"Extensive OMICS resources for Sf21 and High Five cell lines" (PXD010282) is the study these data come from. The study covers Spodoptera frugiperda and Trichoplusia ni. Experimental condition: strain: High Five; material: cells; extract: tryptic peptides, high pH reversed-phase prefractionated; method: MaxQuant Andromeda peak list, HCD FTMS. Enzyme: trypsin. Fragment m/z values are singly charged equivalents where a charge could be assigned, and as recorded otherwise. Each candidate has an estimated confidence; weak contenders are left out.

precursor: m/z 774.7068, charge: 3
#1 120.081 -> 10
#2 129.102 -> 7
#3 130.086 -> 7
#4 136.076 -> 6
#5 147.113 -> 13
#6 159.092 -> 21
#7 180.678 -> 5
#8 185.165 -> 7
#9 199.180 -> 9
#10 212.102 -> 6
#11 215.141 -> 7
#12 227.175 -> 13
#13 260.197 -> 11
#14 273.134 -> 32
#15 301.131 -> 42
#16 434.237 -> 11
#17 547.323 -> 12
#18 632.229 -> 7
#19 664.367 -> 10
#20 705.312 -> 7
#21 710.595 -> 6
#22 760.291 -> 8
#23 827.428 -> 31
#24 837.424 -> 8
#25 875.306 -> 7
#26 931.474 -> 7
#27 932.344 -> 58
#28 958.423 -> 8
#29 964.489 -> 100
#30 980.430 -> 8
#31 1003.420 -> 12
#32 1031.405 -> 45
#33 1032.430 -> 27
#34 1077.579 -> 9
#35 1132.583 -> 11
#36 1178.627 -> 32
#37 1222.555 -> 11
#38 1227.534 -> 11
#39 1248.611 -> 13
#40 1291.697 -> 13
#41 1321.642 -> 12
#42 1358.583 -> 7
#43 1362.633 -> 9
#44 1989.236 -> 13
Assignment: HYDTDQDGVITIHYEQFLK (99%)
Elemental formula: C105H152N26O34 | Theoretical neutral mass: 2321.0964 Da | Error: +0.9 ppm | Intensity explained: 68% | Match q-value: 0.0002 | Source protein: Programmed cell death protein 6 (LOC113508585, A0A7E5X4V3) | Location: 152-170 | Taxon: Trichoplusia ni | Stretches of unproven order: H1-Y2, D3-D5, E15-Q16
Fragment assignments:
147.11: y1
260.20: y2
664.37: y5
827.43: y6
964.49: y7
1077.58: y8
1178.63: y9
1291.70: y10
301.13: b2
632.23: b5
760.29: b6
875.31: b7
932.34: b8
1031.41: b9
958.42: b16++
129.10: y1-H2O
130.09: y1-NH3
837.42: y14-NH3++
1227.53: b11-H2O
273.13: a2
215.14: IT internal
120.08: imm(F)
136.08: imm(Y)